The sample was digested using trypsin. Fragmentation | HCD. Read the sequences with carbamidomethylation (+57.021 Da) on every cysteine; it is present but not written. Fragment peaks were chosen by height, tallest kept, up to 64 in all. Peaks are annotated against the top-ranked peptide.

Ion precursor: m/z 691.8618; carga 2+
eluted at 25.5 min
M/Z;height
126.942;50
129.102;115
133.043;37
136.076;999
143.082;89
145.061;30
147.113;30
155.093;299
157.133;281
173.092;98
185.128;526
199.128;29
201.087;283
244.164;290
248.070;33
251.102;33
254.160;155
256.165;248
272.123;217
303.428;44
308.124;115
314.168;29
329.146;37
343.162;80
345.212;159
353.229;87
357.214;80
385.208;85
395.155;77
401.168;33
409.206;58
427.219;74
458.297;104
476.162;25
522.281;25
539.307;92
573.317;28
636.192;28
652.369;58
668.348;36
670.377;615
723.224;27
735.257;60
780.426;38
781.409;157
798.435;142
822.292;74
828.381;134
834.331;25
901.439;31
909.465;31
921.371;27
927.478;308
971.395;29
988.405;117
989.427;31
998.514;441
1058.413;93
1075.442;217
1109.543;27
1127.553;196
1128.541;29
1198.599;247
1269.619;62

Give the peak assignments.
129.102	y1-H2O
143.082	internal-AA
147.113	y1
157.133	a2
173.092	internal-AE-CO
185.128	b2
201.087	internal-AE
244.164	y2
256.165	b3
272.123	internal-AAE
329.146	internal-AEQ
343.162	internal-AAEA
345.212	y3
357.214	a4
385.208	b4
401.168	internal-AEAE
427.219	internal-PDLT
458.297	y4
652.369	y6-H2O
670.377	y6
780.426	y7-H2O
781.409	y7-NH3
798.435	y7
909.465	y8-H2O
927.478	y8
998.514	y9
1109.543	y10-H2O
1127.553	y10
1198.599	y11
1269.619	y12

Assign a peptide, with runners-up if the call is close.
LAAEAEQPDLTPK (99%)

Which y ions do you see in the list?
y1, y2, y3, y4, y6, y7, y8, y9, y10, y11 and y12.